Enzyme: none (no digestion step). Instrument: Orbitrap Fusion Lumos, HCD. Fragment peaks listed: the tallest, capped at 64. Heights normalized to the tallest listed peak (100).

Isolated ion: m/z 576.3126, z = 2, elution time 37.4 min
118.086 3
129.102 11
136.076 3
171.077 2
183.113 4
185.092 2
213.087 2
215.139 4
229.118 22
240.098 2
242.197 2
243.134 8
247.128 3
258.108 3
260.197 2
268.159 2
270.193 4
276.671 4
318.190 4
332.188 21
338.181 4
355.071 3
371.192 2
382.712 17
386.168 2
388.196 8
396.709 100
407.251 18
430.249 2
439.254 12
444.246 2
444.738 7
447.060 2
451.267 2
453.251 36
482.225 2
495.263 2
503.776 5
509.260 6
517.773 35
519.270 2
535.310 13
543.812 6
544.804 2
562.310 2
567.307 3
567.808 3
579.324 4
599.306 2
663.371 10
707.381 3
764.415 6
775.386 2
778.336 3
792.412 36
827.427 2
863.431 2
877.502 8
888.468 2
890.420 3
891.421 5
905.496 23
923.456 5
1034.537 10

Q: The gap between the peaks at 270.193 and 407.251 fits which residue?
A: The residue mass of histidine (H) is 137.059, which matches the gap of 137.058.

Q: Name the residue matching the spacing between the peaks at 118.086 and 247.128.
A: A gap of 129.042 fits glutamate (E), residue mass 129.043.

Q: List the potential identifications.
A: RIHQQELEV 99%

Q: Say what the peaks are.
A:
118.086 → y1
247.128 → y2
270.193 → b2
407.251 → b3
535.310 → b4
268.159 → b4^2
663.371 → b5
332.188 → b5^2
792.412 → b6
396.709 → b6^2
905.496 → b7
453.251 → b7^2
1034.537 → b8
517.773 → b8^2
229.118 → y2-H2O
599.306 → y5-H2O
775.386 → b6-NH3
388.196 → b6-NH3^2
888.468 → b7-NH3
444.246 → b7-H2O^2
444.738 → b7-NH3^2
509.260 → b8-NH3^2
242.197 → a2
764.415 → a6
877.502 → a7
567.307 → p-H2O^2
215.139 → int(EL-CO)
240.098 → int(QE-H2O)
243.134 → int(EL)
258.108 → int(QE)
371.192 → int(QEL)
386.168 → int(QQE)
567.808 → p-H2O^2 iso1